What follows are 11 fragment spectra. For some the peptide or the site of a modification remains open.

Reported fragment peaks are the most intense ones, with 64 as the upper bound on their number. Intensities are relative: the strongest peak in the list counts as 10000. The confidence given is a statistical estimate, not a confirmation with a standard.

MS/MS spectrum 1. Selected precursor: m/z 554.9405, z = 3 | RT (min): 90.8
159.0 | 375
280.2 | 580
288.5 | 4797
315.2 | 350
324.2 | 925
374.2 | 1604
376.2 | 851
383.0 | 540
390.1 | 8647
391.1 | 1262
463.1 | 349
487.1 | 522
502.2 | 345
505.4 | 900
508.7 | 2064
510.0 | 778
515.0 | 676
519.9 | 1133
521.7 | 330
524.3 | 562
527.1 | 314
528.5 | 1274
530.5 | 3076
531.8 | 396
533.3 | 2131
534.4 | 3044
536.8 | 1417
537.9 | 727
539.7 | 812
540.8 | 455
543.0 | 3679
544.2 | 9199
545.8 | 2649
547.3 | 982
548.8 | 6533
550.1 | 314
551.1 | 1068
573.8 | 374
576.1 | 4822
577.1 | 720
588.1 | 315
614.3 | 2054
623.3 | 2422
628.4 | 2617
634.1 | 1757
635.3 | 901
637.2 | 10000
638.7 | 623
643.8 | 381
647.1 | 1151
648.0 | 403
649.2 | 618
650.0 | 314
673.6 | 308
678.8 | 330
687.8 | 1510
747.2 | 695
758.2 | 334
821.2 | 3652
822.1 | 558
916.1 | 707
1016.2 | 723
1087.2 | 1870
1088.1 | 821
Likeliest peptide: (tmt)-EQFLDGD(-h2o)AWTNR 0.45 or (tmt)-EQFLD(-h2o)GDAWTNR 0.45
Source protein: Calreticulin (Calr, P14211)
Explained peaks, taking the likeliest candidate: y3 390.1, y4 576.1, y4(2+) 288.5, y5 647.1, y5(2+) 324.2, y8 916.1, y9(2+) 515.0, b2 487.1, b3 634.1, b4 747.2, b4(2+) 374.2, b7 1016.2, b7(2+) 508.7, b8 1087.2, b8(2+) 544.2, b9(2+) 637.2, b10(2+) 687.8, b10-18(2+) 678.8, p-18(3+) 548.8, imm W 159.0, y3 M+1 391.1, y4 M+1 577.1, y5 M+1 648.0, b8 M+1 1088.1

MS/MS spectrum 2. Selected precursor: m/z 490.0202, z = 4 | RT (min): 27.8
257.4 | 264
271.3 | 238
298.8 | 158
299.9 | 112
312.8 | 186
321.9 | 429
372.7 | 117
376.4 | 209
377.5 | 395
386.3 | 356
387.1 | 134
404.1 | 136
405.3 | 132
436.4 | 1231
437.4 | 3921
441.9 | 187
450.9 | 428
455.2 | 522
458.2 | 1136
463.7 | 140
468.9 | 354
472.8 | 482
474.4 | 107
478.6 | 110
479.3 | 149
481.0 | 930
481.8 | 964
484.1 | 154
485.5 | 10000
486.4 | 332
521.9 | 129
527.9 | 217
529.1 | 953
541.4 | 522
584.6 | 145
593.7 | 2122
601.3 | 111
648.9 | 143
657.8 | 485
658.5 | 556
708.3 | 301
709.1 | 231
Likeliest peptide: (tmt)-SSHTEEGVRPGVDK(tmt) via the M+1 peak 0.99
PTMs: a TMT 6/10/11-plex tag on the N-terminus and a TMT 6/10/11-plex tag on K14; Source protein: Microtubule-associated protein 9 (Map9, Q3TRR0)
Explained peaks: y9(2+) 593.7, y11(2+) 708.3, b3 541.4, b3(2+) 271.3, b4(2+) 321.9, b10(3+) 437.4, y8(2+) or b8(2+) 529.1, p-18(4+) 485.5

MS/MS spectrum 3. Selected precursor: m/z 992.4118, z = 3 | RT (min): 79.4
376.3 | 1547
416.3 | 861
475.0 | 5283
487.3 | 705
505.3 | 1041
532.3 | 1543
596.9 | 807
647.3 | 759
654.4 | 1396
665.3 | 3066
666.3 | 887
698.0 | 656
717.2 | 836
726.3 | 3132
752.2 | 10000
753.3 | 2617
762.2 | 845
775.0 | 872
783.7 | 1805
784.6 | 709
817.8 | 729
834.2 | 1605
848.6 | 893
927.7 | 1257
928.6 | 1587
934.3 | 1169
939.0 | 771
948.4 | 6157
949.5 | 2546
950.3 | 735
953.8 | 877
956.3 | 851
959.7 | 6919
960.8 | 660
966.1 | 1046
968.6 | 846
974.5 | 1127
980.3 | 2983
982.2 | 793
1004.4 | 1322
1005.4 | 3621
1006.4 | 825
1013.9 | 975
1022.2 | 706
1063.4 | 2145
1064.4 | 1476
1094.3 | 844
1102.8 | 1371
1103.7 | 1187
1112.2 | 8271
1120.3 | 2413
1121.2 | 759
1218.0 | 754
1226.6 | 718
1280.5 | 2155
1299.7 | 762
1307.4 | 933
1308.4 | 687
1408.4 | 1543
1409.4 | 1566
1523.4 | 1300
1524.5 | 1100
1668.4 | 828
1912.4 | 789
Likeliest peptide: (tmt)-WAC(cam)DGDADC(cam)QDGSDEDPVSC(cam)EK(tmt) via the M+1 peak 0.99
PTMs: a TMT 6/10/11-plex tag on the N-terminus, carbamidomethylation on C3, carbamidomethylation on C9, carbamidomethylation on C20 and a TMT 6/10/11-plex tag on K22; Source protein: Sortilin-related receptor (Sorl1, O88307)
Explained peaks: y1 376.3, y2 505.3, y3 665.3, y4 752.2, y6 948.4, y6(2+) 475.0, y7 1063.4, y7(2+) 532.3, y8(2+) 596.9, y9 1307.4, y9(2+) 654.4, y10(2+) 698.0, y11(2+) 726.3, y12(2+) 783.7, y14(2+) 927.7, b1 416.3, b6 934.3, b7 1005.4, b8 1120.3, b9 1280.5, b10 1408.4, b11 1523.4, b15(2+) 956.3, b16(2+) 1013.9, b18(2+) 1112.2, b21(2+) 1299.7, y11-18(2+) 717.2, b18-18(2+) 1102.8, b20-18(2+) 1226.6, b4 or b11(2+) 762.2, b13(2+) or y5-17 834.2, y3 M+1 666.3, y4 M+1 753.3, y6 M+1 949.5, b7 M+1 1006.4, y7 M+1 1064.4, b8 M+1 1121.2, y9 M+1 1308.4, b10 M+1 1409.4, b11 M+1 1524.5

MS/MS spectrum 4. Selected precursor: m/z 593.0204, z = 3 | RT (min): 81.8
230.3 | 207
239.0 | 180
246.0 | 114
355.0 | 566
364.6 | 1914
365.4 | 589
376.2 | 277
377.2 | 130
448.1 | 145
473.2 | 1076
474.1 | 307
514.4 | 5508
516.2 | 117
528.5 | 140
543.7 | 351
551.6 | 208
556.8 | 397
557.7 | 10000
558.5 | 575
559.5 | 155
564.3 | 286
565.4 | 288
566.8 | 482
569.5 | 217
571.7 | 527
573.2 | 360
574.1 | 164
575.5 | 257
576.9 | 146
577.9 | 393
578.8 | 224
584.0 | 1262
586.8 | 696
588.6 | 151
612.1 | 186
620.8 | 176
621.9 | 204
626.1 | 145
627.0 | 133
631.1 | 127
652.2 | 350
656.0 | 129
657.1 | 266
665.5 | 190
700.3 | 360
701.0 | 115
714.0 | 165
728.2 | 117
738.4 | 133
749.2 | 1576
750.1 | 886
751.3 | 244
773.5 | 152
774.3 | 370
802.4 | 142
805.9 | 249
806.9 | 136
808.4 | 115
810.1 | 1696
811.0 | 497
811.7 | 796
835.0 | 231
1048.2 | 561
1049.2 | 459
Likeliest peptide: (tmt)-FAVSDGLEVRPK(tmt) via the M+1 peak 0.98
PTMs: a TMT 6/10/11-plex tag on the N-terminus and a TMT 6/10/11-plex tag on K12; Source protein: Solute carrier family 25 member 32 (Slc25a32, Q8BMG8)
Explained peaks: y1 376.2, y2 473.2, y4(2+) 364.6, y7(2+) 514.4, y8(2+) 571.7, y11(2+) 700.3, b5 749.2, b8 1048.2, b10(2+) 652.2, y2 M+1 474.1, b5 M+1 750.1, b8 M+1 1049.2

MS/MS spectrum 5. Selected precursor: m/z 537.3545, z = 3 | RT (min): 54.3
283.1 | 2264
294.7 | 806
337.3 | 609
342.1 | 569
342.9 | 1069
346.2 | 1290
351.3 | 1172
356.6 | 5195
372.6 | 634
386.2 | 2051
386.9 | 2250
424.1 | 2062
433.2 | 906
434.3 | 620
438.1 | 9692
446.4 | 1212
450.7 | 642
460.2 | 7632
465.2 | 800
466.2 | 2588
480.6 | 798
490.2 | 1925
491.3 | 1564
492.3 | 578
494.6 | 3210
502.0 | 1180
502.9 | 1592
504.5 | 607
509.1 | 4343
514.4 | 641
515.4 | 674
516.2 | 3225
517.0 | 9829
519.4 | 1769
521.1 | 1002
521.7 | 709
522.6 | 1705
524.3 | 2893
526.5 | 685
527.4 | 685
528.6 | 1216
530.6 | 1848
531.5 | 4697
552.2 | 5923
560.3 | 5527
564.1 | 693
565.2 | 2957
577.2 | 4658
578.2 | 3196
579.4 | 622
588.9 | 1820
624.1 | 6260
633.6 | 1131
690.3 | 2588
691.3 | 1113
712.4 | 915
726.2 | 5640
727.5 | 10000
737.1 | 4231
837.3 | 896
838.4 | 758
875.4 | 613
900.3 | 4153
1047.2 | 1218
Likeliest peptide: (tmt)-K(tmt)LAFLSGGK(tmt) via the M+2 peak 0.90
PTMs: a TMT 6/10/11-plex tag on the N-terminus, a TMT 6/10/11-plex tag on K1 and a TMT 6/10/11-plex tag on K9; Source protein: SEC14 domain and spectrin repeat-containing protein 1 (Sestd1, Q80UK0)
Explained peaks: y2 433.2, y3 490.2, y4 577.2, y5 690.3, y5(2+) 346.2, y6 837.3, b3(2+) 386.2, b4(2+) 460.2, b5(2+) 516.2, b6(2+) 560.3, y5 M+1 691.3

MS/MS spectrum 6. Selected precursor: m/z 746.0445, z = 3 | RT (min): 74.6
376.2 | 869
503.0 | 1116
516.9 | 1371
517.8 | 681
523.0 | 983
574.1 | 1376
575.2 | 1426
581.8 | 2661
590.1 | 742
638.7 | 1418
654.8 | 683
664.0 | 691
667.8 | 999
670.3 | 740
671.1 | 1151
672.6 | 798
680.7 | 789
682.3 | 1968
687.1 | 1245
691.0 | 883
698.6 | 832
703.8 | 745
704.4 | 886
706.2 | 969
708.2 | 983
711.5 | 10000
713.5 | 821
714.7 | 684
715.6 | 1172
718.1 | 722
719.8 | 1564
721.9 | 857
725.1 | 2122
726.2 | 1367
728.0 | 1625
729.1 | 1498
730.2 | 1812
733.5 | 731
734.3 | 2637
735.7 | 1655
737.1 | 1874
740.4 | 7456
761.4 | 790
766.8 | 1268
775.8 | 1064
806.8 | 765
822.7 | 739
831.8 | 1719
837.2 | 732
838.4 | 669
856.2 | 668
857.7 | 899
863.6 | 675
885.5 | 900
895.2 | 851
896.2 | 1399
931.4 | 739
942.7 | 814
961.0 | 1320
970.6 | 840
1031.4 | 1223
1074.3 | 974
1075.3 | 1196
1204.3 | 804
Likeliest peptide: (tmt)-FINSFGHENSWIGLNDR via the M+1 peak 0.75 or (tmt)-FINSFGHEN(deam)SWIGLNDR 0.15 or (tmt)-FIN(deam)SFGHENSWIGLNDR 0.05
Source protein: Neurocan core protein (Ncan, P55066)
Explained peaks, taking the likeliest candidate: y5 574.1, y6 687.1, y9 1074.3, y11(2+) 671.1, b6 895.2, b12(2+) 831.8, y7-17 856.2, b10-18(2+) 672.6, y4 or b7(2+) 516.9, p-17(3+) 740.4

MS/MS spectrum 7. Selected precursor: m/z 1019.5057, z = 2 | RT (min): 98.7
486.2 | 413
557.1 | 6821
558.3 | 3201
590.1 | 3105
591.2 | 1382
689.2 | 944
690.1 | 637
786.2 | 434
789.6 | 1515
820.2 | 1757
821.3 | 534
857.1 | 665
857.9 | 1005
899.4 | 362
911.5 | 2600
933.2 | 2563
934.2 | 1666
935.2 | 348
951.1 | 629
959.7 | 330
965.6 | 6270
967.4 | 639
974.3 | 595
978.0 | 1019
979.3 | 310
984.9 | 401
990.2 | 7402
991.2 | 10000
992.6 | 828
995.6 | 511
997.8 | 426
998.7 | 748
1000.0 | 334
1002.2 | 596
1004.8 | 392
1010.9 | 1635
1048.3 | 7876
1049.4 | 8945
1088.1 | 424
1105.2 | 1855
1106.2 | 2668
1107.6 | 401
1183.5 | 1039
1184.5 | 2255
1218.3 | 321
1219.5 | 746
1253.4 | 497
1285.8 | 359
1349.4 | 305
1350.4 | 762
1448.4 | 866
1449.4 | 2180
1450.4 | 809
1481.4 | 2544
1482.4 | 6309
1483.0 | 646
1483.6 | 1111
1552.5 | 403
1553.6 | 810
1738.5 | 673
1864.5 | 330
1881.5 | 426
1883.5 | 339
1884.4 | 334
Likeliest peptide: (tmt)-ASSDVMLN(deam)GFGGDAPTLR 0.90
PTMs: a TMT 6/10/11-plex tag on the N-terminus and deamidation on N8; Source protein: Ankyrin-2 (Ank2, Q8C8R3)
Explained peaks: y4 486.2, y5 557.1, y8 786.2, y10 990.2, y12 1218.3, y14 1448.4, b4 590.1, b5 689.2, b6 820.2, b8 1048.3, b13 1481.4, b14 1552.5, b7 or y9 933.2, y11 or b9 1105.2, y5 M+1 558.3, b4 M+1 591.2, b6 M+1 821.3

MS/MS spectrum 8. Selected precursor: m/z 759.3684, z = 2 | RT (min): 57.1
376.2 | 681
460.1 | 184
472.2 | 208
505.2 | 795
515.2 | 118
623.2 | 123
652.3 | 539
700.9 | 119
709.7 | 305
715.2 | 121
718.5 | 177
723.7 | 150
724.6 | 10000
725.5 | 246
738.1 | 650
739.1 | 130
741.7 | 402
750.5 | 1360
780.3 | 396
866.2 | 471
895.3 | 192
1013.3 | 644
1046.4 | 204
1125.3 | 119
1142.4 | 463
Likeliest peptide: (tmt)-QNC(triox)DQFEK(tmt) 0.90
PTMs: a TMT 6/10/11-plex tag on the N-terminus, trioxidation on C3 and a TMT 6/10/11-plex tag on K8; Source protein: Albumin (ALB, P02769)
Explained peaks: y1 376.2, y2 505.2, y3 652.3, y4 780.3, y6 1046.4, b2 472.2, b3 623.2, b4 738.1, b5 866.2, b6 1013.3, b7-17 1125.3, p-18(2+) 750.5, b4 M+1 739.1

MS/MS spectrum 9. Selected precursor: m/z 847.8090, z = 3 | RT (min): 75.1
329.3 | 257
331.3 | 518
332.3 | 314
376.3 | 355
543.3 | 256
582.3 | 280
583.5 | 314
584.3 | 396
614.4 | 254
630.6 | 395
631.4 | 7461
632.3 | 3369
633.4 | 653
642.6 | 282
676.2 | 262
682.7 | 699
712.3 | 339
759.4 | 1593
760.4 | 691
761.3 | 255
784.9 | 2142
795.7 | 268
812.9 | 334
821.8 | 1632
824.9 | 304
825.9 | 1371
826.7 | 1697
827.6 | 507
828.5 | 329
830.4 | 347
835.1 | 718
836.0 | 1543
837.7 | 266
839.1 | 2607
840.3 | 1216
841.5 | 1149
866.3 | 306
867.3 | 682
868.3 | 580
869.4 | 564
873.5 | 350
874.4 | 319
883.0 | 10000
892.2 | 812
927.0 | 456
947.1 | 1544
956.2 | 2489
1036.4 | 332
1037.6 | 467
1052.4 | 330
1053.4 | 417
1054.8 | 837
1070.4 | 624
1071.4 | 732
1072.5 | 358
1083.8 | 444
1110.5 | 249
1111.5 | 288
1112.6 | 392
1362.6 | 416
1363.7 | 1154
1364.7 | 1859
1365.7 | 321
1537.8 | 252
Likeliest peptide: (tmt)-VNPATQPVSSSAQATLQPGTK(tmt) via the M+1 peak 0.65 or (tmt)-VNPATQ(deam)PVSSSAQATLQPGTK(tmt) 0.10 or (tmt)-VN(deam)PATQPVSSSAQATLQPGTK(tmt) 0.05
Explained peaks, taking the likeliest candidate: y1 376.3, y4 631.4, y5 759.4, b1 329.3, b5 712.3, b6 840.3, b8 1036.4, b14(2+) 784.9, b15(2+) 835.1, b15-18(2+) 825.9, y4 M+1 632.3, y5 M+1 760.4

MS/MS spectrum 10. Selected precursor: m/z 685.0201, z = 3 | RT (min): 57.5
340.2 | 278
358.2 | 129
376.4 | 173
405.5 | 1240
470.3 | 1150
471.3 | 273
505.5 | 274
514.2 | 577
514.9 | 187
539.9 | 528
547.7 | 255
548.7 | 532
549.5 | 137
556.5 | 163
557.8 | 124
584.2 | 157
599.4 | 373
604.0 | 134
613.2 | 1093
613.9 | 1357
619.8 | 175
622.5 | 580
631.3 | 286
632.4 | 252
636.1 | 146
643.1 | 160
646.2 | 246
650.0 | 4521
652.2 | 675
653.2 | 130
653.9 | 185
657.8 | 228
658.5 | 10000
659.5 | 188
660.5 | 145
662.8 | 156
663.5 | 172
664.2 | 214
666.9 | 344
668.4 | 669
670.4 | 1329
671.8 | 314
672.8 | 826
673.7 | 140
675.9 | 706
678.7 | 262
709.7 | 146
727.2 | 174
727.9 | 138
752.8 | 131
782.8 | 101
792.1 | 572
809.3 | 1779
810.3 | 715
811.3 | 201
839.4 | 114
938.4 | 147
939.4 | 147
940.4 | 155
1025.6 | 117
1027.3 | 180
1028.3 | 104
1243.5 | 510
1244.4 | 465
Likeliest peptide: (tmt)-QPEVQESSEPIEPTPR via the M+1 peak 0.99
PTMs: a TMT 6/10/11-plex tag on the N-terminus; Source protein: Actin filament-associated protein 1-like 2 (Afap1l2, Q5DTU0)
Explained peaks: y4 470.3, y5 599.4, y7 809.3, y7(2+) 405.5, b9 1243.5, b9(2+) 622.5, b12(2+) 792.1, y10-18(2+) 547.7, b9-18(2+) or y11-17(2+) 613.2, y4 M+1 471.3, y7 M+1 810.3, b9 M+1 1244.4

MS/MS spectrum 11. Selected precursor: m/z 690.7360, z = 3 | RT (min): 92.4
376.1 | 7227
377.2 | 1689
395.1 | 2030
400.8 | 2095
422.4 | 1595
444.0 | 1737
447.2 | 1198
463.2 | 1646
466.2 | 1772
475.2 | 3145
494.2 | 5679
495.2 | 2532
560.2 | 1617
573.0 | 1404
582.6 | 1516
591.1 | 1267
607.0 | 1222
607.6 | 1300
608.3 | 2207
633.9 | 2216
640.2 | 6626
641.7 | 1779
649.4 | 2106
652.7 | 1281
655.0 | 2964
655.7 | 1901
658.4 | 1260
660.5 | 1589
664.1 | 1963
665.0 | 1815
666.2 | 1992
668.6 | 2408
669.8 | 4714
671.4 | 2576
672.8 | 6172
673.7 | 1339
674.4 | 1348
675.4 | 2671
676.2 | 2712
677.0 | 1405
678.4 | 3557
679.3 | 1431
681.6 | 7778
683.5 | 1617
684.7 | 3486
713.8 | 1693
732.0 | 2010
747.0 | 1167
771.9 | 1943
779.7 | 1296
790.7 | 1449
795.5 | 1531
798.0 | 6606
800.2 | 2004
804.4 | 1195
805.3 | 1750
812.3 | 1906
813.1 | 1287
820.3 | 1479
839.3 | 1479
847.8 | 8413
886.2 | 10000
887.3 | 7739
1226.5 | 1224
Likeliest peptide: (tmt)-LAGLEVLNDDPDLVK(tmt) via the M+1 peak 0.55
Explained peaks: y1 376.1, y2 475.2, y5(2+) 400.8, y8(2+) 573.0, y12(2+) 800.2, b7(2+) 463.2, b13(2+) 798.0, b14(2+) 847.8, p-18(3+) 684.7, y1 M+1 377.2

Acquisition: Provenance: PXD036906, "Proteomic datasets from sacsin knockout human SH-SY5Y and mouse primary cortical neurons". Sample species: Mus musculus. The protease used was trypsin. The experiment used CID for fragmentation. MS2 resolution: low (0.5 m/z tolerance).